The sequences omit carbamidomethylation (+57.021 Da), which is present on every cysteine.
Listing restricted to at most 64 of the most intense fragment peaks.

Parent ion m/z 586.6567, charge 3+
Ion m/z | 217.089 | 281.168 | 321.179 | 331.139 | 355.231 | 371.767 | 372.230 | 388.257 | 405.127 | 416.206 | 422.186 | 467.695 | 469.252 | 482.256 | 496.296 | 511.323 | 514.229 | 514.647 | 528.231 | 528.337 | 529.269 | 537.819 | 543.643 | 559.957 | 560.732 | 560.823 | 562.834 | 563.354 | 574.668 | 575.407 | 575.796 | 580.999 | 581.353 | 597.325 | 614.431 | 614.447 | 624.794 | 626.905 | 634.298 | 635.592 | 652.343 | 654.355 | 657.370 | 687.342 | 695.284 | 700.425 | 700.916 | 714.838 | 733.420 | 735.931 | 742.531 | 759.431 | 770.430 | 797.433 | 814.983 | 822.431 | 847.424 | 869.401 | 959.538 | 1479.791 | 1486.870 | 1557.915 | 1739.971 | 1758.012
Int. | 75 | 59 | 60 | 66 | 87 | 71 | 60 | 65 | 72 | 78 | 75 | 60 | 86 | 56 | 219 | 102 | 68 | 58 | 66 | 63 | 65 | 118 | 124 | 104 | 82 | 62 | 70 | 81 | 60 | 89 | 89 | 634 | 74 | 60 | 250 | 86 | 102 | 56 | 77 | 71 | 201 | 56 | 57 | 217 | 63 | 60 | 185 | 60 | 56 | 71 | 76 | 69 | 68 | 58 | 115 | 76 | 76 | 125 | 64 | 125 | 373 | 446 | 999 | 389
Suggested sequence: EAASEKAEAEKILQIK 0.90
PTMs: none
Elemental formula: C76H132N20O27
Monoisotopic mass: 1756.9571 Da
Precursor mass error: -5.0 ppm
Precursor neutral mass: 1756.948 Da
Explained peaks: 371.77 (y6++), 388.26 (y3), 496.30 (y13+++), 562.83 (y10-H2O++), 581.00 (precursor-NH3+++), 614.43 (y5), 626.91 (y11-H2O++), 687.34 (b7), 700.43 (y12++), 742.53 (y6), 797.43 (b15-H2O++), 814.98 (y15++), 869.40 (b9-H2O), 1486.87 (y13), 1557.92 (y14)

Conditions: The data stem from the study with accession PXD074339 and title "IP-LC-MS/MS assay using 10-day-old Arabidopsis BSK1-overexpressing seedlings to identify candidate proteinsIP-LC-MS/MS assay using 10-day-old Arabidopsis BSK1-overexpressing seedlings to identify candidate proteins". The origin of the sample is Arabidopsis thaliana. Conditions of this sample: material: seedlings; time: 10 days; extract: anti-GFP immunoprecipitation. Protease for the digest: trypsin. Run on timsTOF Pro, fragmented with CID.